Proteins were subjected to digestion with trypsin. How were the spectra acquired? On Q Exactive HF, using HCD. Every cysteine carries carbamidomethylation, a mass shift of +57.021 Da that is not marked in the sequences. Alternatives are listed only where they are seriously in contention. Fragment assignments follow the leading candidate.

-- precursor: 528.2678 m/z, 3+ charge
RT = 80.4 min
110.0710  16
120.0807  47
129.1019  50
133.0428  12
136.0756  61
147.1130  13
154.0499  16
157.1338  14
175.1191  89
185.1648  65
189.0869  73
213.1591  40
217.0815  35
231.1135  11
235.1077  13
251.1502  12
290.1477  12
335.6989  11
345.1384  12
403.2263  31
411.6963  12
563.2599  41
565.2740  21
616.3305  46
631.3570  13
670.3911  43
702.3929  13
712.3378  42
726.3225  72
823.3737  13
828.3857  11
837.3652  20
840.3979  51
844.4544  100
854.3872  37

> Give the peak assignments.
y1 +R 175.1191
y2 +D 290.1477
y3 +I 403.2263
y4 +C 563.2599
y5 +Y 726.3225
y6 +Q 854.3872
b6 616.3305
y6-NH3 837.3652
immonium C(cam) 133.0428
immonium Y 136.0756

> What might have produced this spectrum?
- LKDSTAIQYCIDR [99%]

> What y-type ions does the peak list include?
y1, y2, y3, y4, y5 and y6.